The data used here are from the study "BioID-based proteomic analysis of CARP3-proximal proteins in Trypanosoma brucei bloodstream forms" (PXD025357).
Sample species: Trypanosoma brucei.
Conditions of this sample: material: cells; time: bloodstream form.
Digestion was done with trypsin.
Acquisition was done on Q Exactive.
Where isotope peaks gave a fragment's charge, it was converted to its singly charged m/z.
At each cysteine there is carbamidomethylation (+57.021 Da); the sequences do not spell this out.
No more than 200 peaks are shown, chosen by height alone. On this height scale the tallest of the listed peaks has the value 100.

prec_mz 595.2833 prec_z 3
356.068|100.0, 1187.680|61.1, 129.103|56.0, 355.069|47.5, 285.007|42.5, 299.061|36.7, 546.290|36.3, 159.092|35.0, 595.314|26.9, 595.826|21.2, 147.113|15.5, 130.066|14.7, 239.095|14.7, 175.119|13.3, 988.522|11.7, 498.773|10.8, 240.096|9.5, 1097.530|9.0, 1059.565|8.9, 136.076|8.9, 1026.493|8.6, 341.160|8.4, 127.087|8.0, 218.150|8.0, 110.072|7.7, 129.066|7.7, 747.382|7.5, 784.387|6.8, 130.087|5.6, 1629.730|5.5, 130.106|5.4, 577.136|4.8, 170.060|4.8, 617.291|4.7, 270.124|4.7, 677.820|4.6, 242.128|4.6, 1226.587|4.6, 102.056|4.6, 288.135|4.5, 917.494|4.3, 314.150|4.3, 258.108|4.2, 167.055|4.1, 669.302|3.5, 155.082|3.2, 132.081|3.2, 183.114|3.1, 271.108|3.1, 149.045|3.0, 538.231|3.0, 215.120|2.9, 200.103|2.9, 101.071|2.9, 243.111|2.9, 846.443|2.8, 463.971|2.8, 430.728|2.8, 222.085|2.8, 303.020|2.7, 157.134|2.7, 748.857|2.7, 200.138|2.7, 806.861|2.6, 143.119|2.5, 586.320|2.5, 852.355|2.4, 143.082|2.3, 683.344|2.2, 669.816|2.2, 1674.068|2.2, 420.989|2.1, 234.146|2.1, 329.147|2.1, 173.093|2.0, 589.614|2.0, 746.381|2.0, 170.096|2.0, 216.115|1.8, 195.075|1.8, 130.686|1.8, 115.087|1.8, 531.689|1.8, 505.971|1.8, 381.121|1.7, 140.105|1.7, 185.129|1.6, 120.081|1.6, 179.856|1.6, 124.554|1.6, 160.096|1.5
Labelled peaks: y1 +K at 147.113; y2 +S at 234.146; y6 at 546.290; y7 +H at 683.344; y8 +T at 784.387; y10 +NQ at 1026.493; y11 +A at 1097.530; y12 +E at 1226.587; y14++ +GA at 677.820; y16++ +AA at 748.857; b2 +WT at 288.135; y1-H2O at 129.103; y1-NH3 at 130.087; y4-NH3++ at 173.093; y5-H2O++ at 216.115; b2-H2O at 270.124; b3-H2O at 341.160; b7-H2O at 669.302; parent-NH3+++ at 589.614; int. AAG at 200.103; int. GAE-H2O at 240.096; int. GAE at 258.108; int. AGAE at 329.147; imm(Q) at 101.071; imm(E) at 102.056; imm(H) at 110.072; imm(W) at 159.092; y1-H2O iso1 at 130.106; imm(W) iso1 at 160.096
Shortlist:
1) WTAAGAEANQTHPSGASK: high
Mass error: -0.3 ppm
Explained intensity: 31%
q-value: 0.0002
Protein match: PDZ domain-containing protein (TB927.1.4280, Q4GYF0)
Measured neutral mass: 1782.828 Da